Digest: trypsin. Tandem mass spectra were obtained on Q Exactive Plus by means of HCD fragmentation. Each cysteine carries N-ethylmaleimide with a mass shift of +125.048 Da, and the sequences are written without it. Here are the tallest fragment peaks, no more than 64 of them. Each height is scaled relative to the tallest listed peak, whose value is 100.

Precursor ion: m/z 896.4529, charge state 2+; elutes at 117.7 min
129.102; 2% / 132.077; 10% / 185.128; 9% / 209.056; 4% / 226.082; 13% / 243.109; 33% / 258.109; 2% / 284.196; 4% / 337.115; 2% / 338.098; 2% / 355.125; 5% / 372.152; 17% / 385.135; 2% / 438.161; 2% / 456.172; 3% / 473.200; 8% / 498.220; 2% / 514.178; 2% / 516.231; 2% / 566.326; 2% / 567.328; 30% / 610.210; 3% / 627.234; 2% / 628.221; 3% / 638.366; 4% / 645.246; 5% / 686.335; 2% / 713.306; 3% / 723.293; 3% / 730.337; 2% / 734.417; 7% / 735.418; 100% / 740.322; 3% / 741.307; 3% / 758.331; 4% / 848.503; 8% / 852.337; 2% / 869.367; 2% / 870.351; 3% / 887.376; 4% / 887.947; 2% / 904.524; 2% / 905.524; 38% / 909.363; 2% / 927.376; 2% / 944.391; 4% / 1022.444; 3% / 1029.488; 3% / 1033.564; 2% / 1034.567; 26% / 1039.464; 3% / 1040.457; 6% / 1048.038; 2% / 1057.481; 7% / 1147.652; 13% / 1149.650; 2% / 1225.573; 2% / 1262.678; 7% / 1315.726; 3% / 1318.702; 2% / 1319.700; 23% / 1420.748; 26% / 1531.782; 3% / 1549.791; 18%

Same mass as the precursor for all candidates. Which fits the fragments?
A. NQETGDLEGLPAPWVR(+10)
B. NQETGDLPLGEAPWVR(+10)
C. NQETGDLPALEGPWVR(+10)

The answer is A.

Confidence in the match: near certain, 99%
Ions assigned:
185.13	y1
284.20	y2
567.33	y4
638.37	y5
735.42	y6
848.50	y7
905.52	y8
1034.57	y9
1147.65	y10
1262.68	y11
1319.70	y12
1420.75	y13
1549.79	y14
243.11	b2
372.15	b3
473.20	b4
645.25	b6
758.33	b7
887.38	b8
944.39	b9
1057.48	b10
1225.57	b12
1531.78	y14-H2O
226.08	b2-NH3
355.13	b3-NH3
456.17	b4-NH3
627.23	b6-H2O
628.22	b6-NH3
740.32	b7-H2O
741.31	b7-NH3
869.37	b8-H2O
870.35	b8-NH3
927.38	b9-NH3
1039.46	b10-H2O
1040.46	b10-NH3
730.34	a7
1029.49	a10
258.11	internal QE